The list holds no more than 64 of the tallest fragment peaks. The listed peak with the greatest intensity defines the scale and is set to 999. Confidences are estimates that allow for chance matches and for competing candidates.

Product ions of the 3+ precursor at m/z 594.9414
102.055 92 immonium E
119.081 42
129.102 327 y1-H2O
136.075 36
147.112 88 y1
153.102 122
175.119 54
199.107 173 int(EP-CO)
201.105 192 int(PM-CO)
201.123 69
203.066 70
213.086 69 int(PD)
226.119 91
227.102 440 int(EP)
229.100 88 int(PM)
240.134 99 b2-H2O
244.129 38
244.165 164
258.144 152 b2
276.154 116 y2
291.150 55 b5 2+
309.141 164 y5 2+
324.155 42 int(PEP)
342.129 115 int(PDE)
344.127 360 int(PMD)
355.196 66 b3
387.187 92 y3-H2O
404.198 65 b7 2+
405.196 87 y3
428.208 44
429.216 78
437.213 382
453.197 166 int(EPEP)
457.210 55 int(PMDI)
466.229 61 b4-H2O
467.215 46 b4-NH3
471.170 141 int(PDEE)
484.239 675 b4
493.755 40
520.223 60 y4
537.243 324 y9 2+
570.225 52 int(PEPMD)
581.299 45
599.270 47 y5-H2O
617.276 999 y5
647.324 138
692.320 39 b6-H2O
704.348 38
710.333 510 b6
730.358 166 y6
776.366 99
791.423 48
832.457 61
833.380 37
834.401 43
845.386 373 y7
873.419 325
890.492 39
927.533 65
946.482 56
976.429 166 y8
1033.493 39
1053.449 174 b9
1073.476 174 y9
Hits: {"KEPEPEPMDIPDEEK": "99%"}
Mods: none
Elemental formula: C76H119N17O30S
Calculated monoisotopic mass: 1781.8029 Da
Precursor error: -0.3 ppm
Species: Marchantia polymorpha

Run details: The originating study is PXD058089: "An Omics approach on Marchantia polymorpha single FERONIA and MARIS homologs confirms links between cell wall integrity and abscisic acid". Organism(s): Marchantia polymorpha. Sample conditions: run type: fraction series; material: thallus with rhizoids; pooled conditions: Tak-1, Tak-2, Mpfer-1, Mpmri-1; extract: strong cation exchange fractionation; fraction: SCX fraction 5. Digestion was done with trypsin. Recorded with HCD fragmentation (instrument: Q Exactive Plus).